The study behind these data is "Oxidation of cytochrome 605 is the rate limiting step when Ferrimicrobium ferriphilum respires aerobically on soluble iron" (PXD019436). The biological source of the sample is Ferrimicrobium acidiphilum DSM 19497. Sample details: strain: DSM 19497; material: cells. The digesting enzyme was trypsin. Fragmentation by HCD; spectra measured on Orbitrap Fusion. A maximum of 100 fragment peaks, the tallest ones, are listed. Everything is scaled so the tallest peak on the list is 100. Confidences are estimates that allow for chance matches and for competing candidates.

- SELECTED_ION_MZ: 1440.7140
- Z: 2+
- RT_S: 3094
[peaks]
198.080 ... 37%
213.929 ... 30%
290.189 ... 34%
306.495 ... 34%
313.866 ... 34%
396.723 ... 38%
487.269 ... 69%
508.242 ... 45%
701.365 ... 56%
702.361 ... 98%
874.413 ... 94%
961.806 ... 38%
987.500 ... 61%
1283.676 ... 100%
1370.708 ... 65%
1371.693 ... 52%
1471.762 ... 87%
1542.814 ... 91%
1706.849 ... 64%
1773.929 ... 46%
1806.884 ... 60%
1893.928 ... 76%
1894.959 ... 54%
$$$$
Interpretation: [Carbamidomethyl]-FLNAQAGDLSTYATSPIWSVVDGPWK [30%]
Peak assignments: 1283.676 -> y11+, 702.361 -> b6+, 874.413 -> b8+, 1542.814 -> y14+, 1471.762 -> y13+, 1893.928 -> y17+, 487.269 -> y4+, 1370.708 -> y12+, 987.500 -> b9+, 1806.884 -> y16+, 701.365 -> y6+, 290.189 -> a2+